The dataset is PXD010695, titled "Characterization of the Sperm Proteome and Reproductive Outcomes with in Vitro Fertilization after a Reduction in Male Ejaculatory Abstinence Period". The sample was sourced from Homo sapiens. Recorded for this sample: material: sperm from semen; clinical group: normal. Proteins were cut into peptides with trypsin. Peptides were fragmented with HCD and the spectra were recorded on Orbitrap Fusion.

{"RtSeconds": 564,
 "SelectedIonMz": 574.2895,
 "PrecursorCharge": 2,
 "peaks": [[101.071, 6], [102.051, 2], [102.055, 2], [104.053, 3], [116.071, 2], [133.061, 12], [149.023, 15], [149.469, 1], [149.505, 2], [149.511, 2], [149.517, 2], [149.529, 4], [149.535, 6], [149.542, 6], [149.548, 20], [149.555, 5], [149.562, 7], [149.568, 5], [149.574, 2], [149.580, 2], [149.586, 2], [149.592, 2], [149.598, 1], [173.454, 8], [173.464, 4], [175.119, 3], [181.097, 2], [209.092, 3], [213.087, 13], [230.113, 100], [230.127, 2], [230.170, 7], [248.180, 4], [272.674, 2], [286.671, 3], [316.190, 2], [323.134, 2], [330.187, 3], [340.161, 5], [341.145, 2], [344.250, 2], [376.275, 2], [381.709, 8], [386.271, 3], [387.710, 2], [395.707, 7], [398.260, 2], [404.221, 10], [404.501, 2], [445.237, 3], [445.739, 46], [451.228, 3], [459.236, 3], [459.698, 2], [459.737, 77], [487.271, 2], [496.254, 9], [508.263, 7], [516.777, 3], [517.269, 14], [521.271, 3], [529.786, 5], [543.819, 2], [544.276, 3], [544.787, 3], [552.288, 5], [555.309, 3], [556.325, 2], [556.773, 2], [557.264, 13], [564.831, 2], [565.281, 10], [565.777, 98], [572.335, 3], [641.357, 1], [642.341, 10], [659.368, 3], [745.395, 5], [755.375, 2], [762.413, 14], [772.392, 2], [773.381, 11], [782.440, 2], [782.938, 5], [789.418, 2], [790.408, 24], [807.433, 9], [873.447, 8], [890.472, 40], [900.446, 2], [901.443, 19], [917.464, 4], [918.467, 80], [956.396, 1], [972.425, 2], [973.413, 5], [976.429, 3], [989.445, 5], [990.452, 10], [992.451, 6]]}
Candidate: [+229.1629]-RGESMQPN
Match probability: 0.99
Other candidates: -
Modified residues: a TMT 6/10/11-plex tag on the N-terminus
Calculated mass: 1146.5654 Da
Cleavages seen: 6 of 7
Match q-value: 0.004
Taxon: Homo sapiens
Termini: one end was not made by the enzyme
Fragment assignments:
230.113 y2
565.777 prec-NH3^2
918.467 b6
459.737 b6^2
890.472 a6
790.408 b5
901.443 b6-NH3
762.413 a5
213.087 y2-NH3
133.061 y1
773.381 b5-NH3
565.281 prec-H2O^2
642.341 b4-NH3
508.263 b7^2
395.707 b5^2
230.170 tag ion
101.071 imm. Q
340.161 y3-H2O
659.368 b4
572.335 b3
451.228 b6-NH3^2
104.053 imm. M
330.187 b4^2
555.309 b3-NH3
386.271 b1
341.145 y3-NH3
772.392 b5-H2O
102.055 imm. E
641.357 b4-H2O